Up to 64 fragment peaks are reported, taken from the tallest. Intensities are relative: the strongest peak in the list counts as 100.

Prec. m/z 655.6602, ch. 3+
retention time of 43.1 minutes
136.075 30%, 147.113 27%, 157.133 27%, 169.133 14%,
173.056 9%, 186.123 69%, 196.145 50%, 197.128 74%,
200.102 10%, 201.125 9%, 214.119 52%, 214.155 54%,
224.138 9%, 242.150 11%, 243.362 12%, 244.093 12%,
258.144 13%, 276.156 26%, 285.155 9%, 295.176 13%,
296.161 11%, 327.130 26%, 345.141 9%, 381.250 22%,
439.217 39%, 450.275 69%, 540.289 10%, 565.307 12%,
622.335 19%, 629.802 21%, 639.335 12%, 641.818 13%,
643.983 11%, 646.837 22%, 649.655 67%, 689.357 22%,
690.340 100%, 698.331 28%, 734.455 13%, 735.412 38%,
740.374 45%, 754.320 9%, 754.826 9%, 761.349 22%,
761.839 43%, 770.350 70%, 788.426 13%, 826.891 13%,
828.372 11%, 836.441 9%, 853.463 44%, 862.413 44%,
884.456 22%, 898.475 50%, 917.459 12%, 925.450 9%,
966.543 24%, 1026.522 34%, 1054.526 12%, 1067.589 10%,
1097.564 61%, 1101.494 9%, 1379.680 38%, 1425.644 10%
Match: QIAIC(+57.02)PNNHEVHIYEK (secure)
Modifications: carbamidomethylation on C5 | Mass error: +0.7 ppm | Share of listed intensity explained: 44% | Cleavages seen: 12 of 15 | Protein: Actin-related protein 2/3 complex subunit 1B (ARPC1B, O15143) | Observed mass: 1963.959 Da | Stretches of unproven order: Q1-I2, H12-I13
Annotation: 690.340 is y11^2, 770.350 is y12^2, 649.655 is precursor-H2O^3, 214.155 is a2, 862.413 is y14^2, 761.839 is y12-NH3^2, 439.217 is y3, 1379.680 is y11, 136.075 is imm. Y, 698.331 is b12-H2O^2, 147.113 is y1, 276.156 is y2, 689.357 is y5, 761.349 is y12-H2O^2, 629.802 is b11-H2O^2, 295.176 is b3-H2O, 258.144 is y2-H2O, 826.891 is y13^2, 788.426 is y6, 641.818 is y10^2, 917.459 is y7, 1054.526 is y8, 242.150 is b2, 296.161 is b3-NH3, 224.138 is b2-H2O

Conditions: Sample species: Homo sapiens. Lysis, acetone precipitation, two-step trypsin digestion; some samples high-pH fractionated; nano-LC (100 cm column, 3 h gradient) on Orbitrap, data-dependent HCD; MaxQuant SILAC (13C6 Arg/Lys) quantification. Precursor fragmentation: HCD.